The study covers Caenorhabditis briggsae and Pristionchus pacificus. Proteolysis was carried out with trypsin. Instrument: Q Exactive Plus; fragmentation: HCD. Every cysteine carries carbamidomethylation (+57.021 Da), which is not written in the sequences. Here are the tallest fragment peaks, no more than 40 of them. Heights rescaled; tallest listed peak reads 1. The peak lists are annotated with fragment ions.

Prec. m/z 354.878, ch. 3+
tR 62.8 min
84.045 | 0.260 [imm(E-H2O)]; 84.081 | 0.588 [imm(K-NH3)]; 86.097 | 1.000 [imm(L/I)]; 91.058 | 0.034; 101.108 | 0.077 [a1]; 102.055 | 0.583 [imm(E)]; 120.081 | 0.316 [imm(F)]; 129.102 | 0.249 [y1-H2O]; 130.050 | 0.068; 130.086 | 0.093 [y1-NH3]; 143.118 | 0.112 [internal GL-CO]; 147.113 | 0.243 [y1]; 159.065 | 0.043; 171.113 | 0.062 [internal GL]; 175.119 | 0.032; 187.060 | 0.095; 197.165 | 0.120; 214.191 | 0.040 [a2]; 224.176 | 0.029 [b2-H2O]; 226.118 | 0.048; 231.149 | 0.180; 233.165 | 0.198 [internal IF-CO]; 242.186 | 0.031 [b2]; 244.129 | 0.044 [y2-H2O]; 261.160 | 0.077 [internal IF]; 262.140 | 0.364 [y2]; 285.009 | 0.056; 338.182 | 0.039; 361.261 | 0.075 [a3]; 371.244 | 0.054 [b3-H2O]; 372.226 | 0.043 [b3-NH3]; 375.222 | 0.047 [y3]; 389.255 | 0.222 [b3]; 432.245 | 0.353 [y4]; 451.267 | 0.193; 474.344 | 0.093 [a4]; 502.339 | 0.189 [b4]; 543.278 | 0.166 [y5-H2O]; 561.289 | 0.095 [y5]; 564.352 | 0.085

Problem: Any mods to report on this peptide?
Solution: No reportable modification.

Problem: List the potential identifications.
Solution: KIFLEGLDK 99%